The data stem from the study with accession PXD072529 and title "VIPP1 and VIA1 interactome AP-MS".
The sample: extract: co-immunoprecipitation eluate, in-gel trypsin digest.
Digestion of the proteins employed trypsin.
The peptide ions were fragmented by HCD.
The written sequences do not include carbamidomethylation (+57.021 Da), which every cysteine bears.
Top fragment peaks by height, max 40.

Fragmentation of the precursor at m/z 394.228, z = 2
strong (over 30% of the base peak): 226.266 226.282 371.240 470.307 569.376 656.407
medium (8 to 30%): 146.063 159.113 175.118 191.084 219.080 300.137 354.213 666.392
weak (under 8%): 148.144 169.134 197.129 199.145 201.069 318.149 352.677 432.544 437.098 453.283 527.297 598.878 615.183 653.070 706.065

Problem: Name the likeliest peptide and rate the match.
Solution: MSVVPVR [high]

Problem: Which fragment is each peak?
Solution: 169.134 [int. VP-CO]; 175.118 [y1]; 191.084 [a2]; 197.129 [int. VP]; 199.145 [int. VV]; 201.069 [b2-H2O]; 219.080 [b2]; 300.137 [b3-H2O]; 318.149 [b3]; 354.213 [y3-NH3]; 371.240 [y3]; 453.283 [y4-NH3]; 470.307 [y4]; 569.376 [y5]; 656.407 [y6]

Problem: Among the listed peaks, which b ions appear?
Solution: b2 and b3.

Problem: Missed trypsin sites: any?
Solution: None were missed.

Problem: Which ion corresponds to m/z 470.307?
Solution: That peak, m/z 470.307, is y4: the last 4 residues (VPVR), charge 1+.

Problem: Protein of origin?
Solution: Small ribosomal subunit protein uS5 (CHLRE_01g039250v5, A0A2K3E794, Chlamydomonas reinhardtii), residues 158 to 164.